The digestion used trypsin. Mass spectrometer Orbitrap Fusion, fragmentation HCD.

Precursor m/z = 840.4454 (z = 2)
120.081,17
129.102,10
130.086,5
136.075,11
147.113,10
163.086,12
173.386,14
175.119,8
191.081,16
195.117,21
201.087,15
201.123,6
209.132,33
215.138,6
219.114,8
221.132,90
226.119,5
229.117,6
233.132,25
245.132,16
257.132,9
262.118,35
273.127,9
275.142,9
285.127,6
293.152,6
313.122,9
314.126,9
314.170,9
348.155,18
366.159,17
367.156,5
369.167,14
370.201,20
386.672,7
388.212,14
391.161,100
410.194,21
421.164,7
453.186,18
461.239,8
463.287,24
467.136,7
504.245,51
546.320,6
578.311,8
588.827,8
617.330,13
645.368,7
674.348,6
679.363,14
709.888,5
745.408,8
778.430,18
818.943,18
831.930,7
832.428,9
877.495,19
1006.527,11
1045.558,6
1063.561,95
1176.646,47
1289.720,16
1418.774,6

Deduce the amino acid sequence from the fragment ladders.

The precursor ion at m/z 840.4454 carries charge 2+, so its neutral mass is 1678.876 Da.

Reading from the C-terminal end, the y series starts at water plus a proton (19.018):
y1 147.113: +128.095 = K
y 463.287: +316.174 = a gap that this step does not resolve
y 578.311: +115.024 = D
y 679.363: +101.052 = T
y 778.430: +99.067 = V
y 877.495: +99.065 = V
y 1063.561: +186.066 = a gap that fits W, or A + D, or E + G (order open)
y 1176.646: +113.085 = L/I
y 1289.720: +113.074 = L/I
y 1418.774: +129.054 = E
Going from the last y ion to the whole peptide (MH+): 261.11 = a gap that fits F + N (order open)

The b-ion series, read from the N-terminus, with a start of 1.007 (one proton):
b1 191.081: +190.074 = F with the terminal +43.01
b2 262.118: +71.037 = A
b3 391.161: +129.043 = E
b4 504.245: +113.084 = L/I
b5 617.330: +113.085 = L/I
b6 674.348: +57.018 = G

Between the cleavages of b 674.348 and y 877.495, by the precursor mass: 129.05 = E

Partial sequence: [Carbamyl]-FAELLGEVVTD[gap 316.174]K. Read L as L or I.

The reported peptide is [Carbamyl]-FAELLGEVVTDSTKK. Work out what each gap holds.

STK weighs 316.175, for the gap of 316.174.
Total: 1678.878 Da calculated, 1678.876 Da from the precursor.

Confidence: 0.90
Annotation: 147.113 -> y1, 463.287 -> y4, 578.311 -> y5, 679.363 -> y6, 778.430 -> y7, 877.495 -> y8, 1063.561 -> y10, 1176.646 -> y11, 588.827 -> y11++, 1289.720 -> y12, 645.368 -> y12++, 1418.774 -> y13, 709.888 -> y13++, 745.408 -> y14++, 191.081 -> b1, 262.118 -> b2, 391.161 -> b3, 504.245 -> b4, 617.330 -> b5, 674.348 -> b6, 129.102 -> y1-H2O, 130.086 -> y1-NH3, 1045.558 -> y10-H2O, 163.086 -> a1, 831.930 -> precursor-NH3++, 201.087 -> internal-AE, 201.123 -> internal-VT, 229.117 -> internal-EV, 314.170 -> internal-AEL, 120.081 -> F immonium, 832.428 -> precursor-NH3++ iso1